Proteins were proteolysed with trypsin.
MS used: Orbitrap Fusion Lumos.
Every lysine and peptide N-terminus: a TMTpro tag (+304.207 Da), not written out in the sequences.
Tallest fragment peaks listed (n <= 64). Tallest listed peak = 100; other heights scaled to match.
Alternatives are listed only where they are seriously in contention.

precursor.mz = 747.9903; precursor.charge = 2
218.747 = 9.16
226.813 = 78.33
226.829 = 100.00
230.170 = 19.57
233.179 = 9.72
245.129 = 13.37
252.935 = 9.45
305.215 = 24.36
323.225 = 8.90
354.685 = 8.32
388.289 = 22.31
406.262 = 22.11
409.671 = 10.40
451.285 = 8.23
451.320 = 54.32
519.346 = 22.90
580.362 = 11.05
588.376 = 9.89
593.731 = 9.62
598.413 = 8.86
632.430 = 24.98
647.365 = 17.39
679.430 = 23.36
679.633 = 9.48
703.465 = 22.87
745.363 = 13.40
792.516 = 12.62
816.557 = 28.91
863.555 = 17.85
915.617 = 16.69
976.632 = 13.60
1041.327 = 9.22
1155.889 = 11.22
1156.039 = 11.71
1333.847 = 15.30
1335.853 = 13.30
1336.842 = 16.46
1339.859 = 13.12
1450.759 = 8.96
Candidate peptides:
* TLLALVEK (confidence 50%)
* TLIALVEK (confidence 50%)
Neutral mass: 1493.966 Da
Matched peaks (first sequence): 305.215 [whole tag] | 406.262 [b(1)] | 451.320 [y(1)] | 519.346 [b(2)] | 580.362 [y(2)] | 632.430 [b(3)] | 679.430 [y(3)] | 703.465 [b(4)] | 792.516 [y(4)] | 816.557 [b(5)] | 863.555 [y(5)] | 915.617 [b(6)] | 976.632 [y(6)]